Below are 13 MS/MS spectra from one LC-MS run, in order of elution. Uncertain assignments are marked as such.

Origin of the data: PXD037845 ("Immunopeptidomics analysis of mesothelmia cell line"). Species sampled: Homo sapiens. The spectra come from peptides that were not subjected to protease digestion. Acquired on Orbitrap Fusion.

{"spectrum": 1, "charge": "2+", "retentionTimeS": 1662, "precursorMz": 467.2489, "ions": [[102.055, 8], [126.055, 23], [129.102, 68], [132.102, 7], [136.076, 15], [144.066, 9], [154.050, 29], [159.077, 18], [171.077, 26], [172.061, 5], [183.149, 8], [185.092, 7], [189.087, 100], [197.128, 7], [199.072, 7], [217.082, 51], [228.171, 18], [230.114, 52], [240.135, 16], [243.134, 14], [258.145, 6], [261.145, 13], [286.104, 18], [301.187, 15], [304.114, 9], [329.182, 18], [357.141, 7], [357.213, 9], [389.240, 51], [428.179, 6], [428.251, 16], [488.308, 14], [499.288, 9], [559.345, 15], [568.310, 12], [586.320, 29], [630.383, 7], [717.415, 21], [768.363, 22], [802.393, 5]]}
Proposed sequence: SESAAVKEI 99%
Mods: none
Theoretical neutral mass: 932.4815 Da
Share of listed intensity explained: 64%
Backbone bonds with an ion: 7 of 8
Protein: Parkinson disease protein 7 (PARK7, Q99497)
Marked peaks:
- E immonium, 102.055
- y1, 132.102
- internal SA, 159.077
- a2, 189.087
- b2-H2O, 199.072
- b2, 217.082
- internal VK, 228.171
- internal SAA, 230.114
- internal KE-H2O, 240.135
- y2-H2O, 243.134
- internal KE, 258.145
- y2, 261.145
- b3-H2O, 286.104
- b3, 304.114
- internal SAAV, 329.182
- b4-H2O, 357.141
- internal VKE, 357.213
- y3, 389.240
- b5-H2O, 428.179
- internal AVKE, 428.251
- y4, 488.308
- y5, 559.345
- y6, 630.383
- y7, 717.415
- b8, 802.393

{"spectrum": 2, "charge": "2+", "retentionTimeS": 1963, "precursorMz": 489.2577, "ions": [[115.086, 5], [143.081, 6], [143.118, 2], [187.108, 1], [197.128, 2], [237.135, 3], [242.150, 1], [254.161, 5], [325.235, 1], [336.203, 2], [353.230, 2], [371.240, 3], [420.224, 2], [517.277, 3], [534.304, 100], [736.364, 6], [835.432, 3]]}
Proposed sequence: AAVSDPRVY 90%
Mods: none
Theoretical neutral mass: 976.4978 Da
Share of listed intensity explained: 91%
Backbone bonds with an ion: 3 of 8
Marked peaks:
- a2, 115.086
- b2, 143.081
- internal VS, 187.108
- b3, 242.150
- internal PR, 254.161
- internal PRV, 353.230
- y3-NH3, 420.224
- y4-NH3, 517.277
- y4, 534.304
- y6, 736.364
- y7, 835.432

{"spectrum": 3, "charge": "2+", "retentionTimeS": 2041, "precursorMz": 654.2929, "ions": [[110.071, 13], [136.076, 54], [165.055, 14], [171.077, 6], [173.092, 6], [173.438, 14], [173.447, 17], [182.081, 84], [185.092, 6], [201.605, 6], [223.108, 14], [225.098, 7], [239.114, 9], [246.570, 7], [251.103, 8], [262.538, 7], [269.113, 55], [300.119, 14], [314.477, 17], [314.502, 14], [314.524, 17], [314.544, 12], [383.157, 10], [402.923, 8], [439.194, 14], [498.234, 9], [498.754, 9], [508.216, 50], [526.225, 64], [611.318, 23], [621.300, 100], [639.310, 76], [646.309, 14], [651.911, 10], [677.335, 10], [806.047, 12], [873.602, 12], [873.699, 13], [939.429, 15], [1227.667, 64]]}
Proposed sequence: AETHSLPSDTSY 90%
Mods: none
Theoretical neutral mass: 1306.5677 Da
Share of listed intensity explained: 65%
Backbone bonds with an ion: 5 of 11
Protein: Lysine-specific demethylase 5B (KDM5B, Q9UGL1)
Marked peaks:
- H immonium, 110.071
- Y immonium, 136.076
- a2, 173.092
- y1, 182.081
- internal PS, 185.092
- internal HS, 225.098
- internal TH, 239.114
- y2-H2O, 251.103
- y2, 269.113
- internal PSD, 300.119
- b4, 439.194
- a5, 498.234
- b5-H2O, 508.216
- b5, 526.225
- a6, 611.318
- b6-H2O, 621.300
- b6, 639.310

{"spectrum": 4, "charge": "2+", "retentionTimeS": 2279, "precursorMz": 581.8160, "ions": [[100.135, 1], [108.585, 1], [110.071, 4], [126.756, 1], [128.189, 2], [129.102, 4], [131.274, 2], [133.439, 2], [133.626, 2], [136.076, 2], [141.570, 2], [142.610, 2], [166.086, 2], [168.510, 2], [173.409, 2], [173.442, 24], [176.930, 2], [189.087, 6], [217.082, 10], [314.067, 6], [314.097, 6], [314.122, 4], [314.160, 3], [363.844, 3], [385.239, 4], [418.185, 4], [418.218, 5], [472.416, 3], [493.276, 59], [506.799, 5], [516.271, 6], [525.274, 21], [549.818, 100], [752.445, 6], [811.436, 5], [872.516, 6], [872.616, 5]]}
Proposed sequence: no peptide assigned

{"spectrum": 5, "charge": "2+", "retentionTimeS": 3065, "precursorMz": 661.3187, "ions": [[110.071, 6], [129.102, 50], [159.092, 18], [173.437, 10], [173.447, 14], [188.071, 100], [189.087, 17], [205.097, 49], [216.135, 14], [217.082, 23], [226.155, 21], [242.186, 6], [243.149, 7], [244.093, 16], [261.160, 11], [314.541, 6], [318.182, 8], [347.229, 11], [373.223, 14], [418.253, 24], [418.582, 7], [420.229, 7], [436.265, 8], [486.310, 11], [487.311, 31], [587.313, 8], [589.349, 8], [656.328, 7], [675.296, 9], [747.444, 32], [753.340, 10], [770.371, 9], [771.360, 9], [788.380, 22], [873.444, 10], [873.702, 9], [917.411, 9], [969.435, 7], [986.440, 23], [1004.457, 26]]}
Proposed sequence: SELKSENESLW 99%
Mods: none
Theoretical neutral mass: 1320.6198 Da
Share of listed intensity explained: 31%
Backbone bonds with an ion: 4 of 10
Protein: Heat shock factor protein 2 (HSF2, Q03933)
Marked peaks:
- W immonium, 159.092
- a2, 189.087
- y1, 205.097
- b2, 217.082
- y2, 318.182
- b6-H2O, 656.328
- b7-H2O, 770.371
- b7-NH3, 771.360
- b7, 788.380
- b9-H2O, 986.440
- b9, 1004.457

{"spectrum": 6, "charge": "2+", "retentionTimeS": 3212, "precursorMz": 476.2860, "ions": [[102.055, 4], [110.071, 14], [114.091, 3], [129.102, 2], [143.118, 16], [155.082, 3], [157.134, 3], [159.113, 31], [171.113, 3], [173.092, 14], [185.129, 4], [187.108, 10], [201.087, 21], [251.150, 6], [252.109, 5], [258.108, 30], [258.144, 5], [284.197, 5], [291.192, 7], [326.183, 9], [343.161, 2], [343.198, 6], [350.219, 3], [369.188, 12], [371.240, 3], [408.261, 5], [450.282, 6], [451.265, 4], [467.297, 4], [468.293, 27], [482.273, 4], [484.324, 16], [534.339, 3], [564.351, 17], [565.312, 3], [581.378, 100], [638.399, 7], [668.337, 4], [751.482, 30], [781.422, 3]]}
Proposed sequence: AEGLPPVRI 90%
Mods: none
Theoretical neutral mass: 950.5549 Da
Share of listed intensity explained: 60%
Backbone bonds with an ion: 4 of 8
Protein: Sodium-independent sulfate anion transporter (SLC26A11, Q86WA9)
Marked peaks:
- E immonium, 102.055
- y1-H2O, 114.091
- internal GL-CO, 143.118
- internal GL, 171.113
- a2, 173.092
- b2, 201.087
- b3, 258.108
- y5(2+), 291.192
- internal PPVR, 450.282
- y4-NH3, 467.297
- y4, 484.324
- y5-NH3, 564.351
- y5, 581.378
- y7, 751.482

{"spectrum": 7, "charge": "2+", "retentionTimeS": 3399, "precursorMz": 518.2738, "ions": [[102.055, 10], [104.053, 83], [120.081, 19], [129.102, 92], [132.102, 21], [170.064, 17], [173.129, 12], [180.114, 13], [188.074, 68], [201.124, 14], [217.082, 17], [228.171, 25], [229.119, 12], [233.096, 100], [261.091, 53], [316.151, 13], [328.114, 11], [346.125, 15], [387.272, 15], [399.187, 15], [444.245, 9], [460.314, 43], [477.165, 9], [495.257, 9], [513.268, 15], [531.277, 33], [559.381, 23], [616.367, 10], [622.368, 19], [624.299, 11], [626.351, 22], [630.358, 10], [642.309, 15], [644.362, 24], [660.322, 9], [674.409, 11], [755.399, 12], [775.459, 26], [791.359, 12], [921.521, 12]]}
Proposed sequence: METDVKSLI 99%
Mods: none
Theoretical neutral mass: 1034.5318 Da
Share of listed intensity explained: 53%
Backbone bonds with an ion: 6 of 8
Protein: Cullin-7 (CUL7, Q14999)
Marked peaks:
- E immonium, 102.055
- M immonium, 104.053
- y1, 132.102
- internal SL-CO, 173.129
- internal SL, 201.124
- internal TD, 217.082
- internal VK, 228.171
- a2, 233.096
- b2, 261.091
- internal TDV, 316.151
- internal ETD-H2O, 328.114
- internal ETD, 346.125
- y8-NH3(2+), 444.245
- y4, 460.314
- b4, 477.165
- y5, 559.381
- y6, 674.409
- y7, 775.459
- b7, 791.359

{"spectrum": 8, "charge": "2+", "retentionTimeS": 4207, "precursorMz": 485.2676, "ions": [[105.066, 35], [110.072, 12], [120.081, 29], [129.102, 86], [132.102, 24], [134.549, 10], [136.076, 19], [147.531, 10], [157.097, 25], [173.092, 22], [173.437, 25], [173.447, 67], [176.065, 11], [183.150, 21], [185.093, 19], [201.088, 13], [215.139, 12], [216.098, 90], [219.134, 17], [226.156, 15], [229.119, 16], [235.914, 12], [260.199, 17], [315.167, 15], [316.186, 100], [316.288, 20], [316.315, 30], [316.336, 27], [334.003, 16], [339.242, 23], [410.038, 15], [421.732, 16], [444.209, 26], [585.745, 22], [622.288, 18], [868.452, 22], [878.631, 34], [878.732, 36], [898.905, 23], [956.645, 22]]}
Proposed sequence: SQVEPLPSL 95%
Mods: none
Theoretical neutral mass: 968.5179 Da
Share of listed intensity explained: 25%
Backbone bonds with an ion: 6 of 8
Protein: Germinal-center associated nuclear protein (MCM3AP, O60318)
Marked peaks:
- y1, 132.102
- b2, 216.098
- y2, 219.134
- b3, 315.167
- y3, 316.186
- b4, 444.209

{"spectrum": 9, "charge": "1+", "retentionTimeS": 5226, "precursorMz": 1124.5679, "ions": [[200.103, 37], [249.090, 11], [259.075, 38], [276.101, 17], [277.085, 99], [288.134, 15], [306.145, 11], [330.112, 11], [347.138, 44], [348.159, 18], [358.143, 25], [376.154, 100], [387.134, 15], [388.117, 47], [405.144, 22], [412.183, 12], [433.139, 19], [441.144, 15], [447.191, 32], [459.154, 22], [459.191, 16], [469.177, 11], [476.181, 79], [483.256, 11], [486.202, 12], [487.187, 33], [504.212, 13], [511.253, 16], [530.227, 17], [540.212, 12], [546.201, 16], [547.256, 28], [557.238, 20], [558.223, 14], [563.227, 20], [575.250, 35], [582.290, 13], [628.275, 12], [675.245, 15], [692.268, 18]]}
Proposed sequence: AQM(ox)EVASFLL 90%
Mods: oxidation on M3
Theoretical neutral mass: 1123.5583 Da
Share of listed intensity explained: 53%
Backbone bonds with an ion: 4 of 9
Protein: Cell division cycle protein 20 homolog (CDC20, Q12834)
Marked peaks:
- b2, 200.103
- internal ASF-H2O, 288.134
- internal ASF, 306.145
- b3, 347.138
- internal M(ox)EV-H2O, 358.143
- internal M(ox)EV, 376.154
- internal QM(ox)E-H2O, 387.134
- internal QM(ox)E, 405.144
- b4-CH4SO, 412.183
- internal M(ox)EVA, 447.191
- b4, 476.181
- internal QM(ox)EV, 504.212
- b5-CH4SO, 511.253
- a5, 547.256
- b5-H2O, 557.238
- b5-NH3, 558.223
- b5, 575.250
- b6-CH4SO, 582.290
- b6-H2O, 628.275

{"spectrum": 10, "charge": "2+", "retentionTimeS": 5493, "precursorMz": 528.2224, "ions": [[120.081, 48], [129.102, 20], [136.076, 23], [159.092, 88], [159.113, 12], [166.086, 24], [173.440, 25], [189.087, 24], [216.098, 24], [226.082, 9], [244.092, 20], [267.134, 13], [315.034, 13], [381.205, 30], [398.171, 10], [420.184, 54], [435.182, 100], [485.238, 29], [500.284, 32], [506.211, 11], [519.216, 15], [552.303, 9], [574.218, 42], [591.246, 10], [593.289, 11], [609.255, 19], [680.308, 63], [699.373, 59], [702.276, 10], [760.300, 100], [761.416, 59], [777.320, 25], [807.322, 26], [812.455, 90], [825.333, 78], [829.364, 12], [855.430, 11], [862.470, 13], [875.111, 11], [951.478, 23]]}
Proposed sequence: unassigned

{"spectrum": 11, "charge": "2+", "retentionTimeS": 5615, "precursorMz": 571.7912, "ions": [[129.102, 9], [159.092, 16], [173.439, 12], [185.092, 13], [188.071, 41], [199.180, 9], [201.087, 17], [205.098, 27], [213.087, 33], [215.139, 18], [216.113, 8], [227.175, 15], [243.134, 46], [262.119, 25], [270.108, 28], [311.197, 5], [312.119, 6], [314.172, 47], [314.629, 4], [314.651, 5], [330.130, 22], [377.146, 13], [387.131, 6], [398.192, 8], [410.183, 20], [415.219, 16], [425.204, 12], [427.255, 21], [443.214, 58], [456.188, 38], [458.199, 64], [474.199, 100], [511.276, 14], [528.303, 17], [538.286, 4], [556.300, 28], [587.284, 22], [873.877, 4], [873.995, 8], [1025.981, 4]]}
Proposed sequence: LEAEIIPDGW 99%
Mods: none
Theoretical neutral mass: 1141.5655 Da
Share of listed intensity explained: 75%
Backbone bonds with an ion: 8 of 9
Protein: Follistatin-related protein 1 (FSTL1, Q12841)
Marked peaks:
- W immonium, 159.092
- internal PD-CO, 185.092
- internal II-CO, 199.180
- internal EA, 201.087
- y1, 205.098
- internal PD, 213.087
- a2, 215.139
- internal II, 227.175
- b2, 243.134
- y2, 262.119
- internal PDG, 270.108
- internal EAE-H2O, 312.119
- b3, 314.172
- internal EAE, 330.130
- y3, 377.146
- a4, 415.219
- b4-H2O, 425.204
- internal AEII, 427.255
- b4, 443.214
- y4-H2O, 456.188
- y4, 474.199
- a5, 528.303
- b5-H2O, 538.286
- b5, 556.300
- y5, 587.284

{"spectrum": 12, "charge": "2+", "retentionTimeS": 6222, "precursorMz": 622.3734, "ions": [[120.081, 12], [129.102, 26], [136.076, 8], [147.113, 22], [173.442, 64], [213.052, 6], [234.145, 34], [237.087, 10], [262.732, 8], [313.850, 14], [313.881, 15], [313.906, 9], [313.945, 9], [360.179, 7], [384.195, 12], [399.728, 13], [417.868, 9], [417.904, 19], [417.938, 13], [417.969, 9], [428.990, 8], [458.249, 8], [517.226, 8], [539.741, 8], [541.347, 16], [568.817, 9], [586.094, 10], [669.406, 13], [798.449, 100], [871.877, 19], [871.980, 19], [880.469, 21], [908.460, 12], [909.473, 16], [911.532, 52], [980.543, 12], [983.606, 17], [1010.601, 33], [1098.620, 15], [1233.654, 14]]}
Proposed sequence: no reliable match

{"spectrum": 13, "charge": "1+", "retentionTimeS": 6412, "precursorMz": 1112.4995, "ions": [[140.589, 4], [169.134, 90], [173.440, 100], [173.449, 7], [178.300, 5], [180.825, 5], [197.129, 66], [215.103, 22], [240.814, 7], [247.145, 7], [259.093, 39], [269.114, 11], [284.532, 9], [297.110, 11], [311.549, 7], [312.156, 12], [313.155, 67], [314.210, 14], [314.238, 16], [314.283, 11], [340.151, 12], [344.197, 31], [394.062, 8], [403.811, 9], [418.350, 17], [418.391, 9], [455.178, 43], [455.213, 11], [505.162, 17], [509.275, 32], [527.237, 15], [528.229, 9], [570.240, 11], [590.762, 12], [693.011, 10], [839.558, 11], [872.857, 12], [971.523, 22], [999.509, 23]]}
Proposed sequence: EEVDMPVFF 90%
Mods: none
Theoretical neutral mass: 1111.4896 Da
Share of listed intensity explained: 26%
Backbone bonds with an ion: 3 of 8
Protein: Cytochrome c oxidase assembly protein COX11, mitochondrial (COX11, Q9Y6N1)
Marked peaks:
- b2, 259.093
- y2, 313.155
- internal PVF, 344.197
- b4-H2O, 455.178
- y4, 509.275